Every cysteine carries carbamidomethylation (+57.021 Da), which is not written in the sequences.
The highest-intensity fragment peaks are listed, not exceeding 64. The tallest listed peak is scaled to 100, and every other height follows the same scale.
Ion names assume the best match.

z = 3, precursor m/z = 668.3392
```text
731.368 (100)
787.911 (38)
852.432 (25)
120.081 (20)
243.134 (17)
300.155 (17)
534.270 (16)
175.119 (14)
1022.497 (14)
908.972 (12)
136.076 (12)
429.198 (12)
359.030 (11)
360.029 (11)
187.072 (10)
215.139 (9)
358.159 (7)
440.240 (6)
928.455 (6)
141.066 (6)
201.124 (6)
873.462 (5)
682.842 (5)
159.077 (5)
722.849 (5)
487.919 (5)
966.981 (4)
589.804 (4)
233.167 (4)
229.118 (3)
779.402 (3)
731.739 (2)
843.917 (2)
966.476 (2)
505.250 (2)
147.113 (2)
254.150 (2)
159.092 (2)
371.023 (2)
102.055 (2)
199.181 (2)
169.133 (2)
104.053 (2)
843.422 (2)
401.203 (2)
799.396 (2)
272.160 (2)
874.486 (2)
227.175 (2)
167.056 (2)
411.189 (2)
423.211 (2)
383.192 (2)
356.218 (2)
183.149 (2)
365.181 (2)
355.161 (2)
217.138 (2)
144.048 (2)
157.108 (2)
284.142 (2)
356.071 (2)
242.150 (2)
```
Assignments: 102.055 [imm. E]; 104.053 [imm. M]; 136.076 [imm. Y]; 157.108 [y1-H2O]; 159.077 [a2]; 159.092 [imm. W]; 175.119 [y1]; 187.072 [b2]; 201.124 [internal-DL-CO]; 215.139 [internal-LE-CO]; 229.118 [internal-DL]; 243.134 [internal-LE]; 272.160 [a3]; 284.142 [internal-PW]; 300.155 [b3]; 356.218 [internal-LEL]; 358.159 [internal-DLE]; 401.203 [a4]; 411.189 [b4-H2O]; 429.198 [b4]; 440.240 [internal-PWR]; 534.270 [y4]; 589.804 [y9²⁺]; 682.842 [y10²⁺]; 722.849 [y11-NH3²⁺]; 731.368 [y11²⁺]; 779.402 [y12-NH3²⁺]; 787.911 [y12²⁺]; 843.422 [y13-H2O²⁺]; 843.917 [y13-NH3²⁺]; 852.432 [y13²⁺]; 908.972 [y14²⁺]; 1022.497 [y8]
Leading candidate: ADLELPWRPLYDMVER
Reliability: 99%
Mods: none
Precursor error: -1.2 ppm
Bond coverage: 9 of 15
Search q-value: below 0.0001
Observed mass: 2001.996 Da
Residues whose order the peaks leave open: A1-D2, P9-D12, M13-E15

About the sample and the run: The sample originates from Homo sapiens. Conditions of this sample: strain: U2OS; material: cells. Digestion enzyme: trypsin. The peptides were measured on Q Exactive.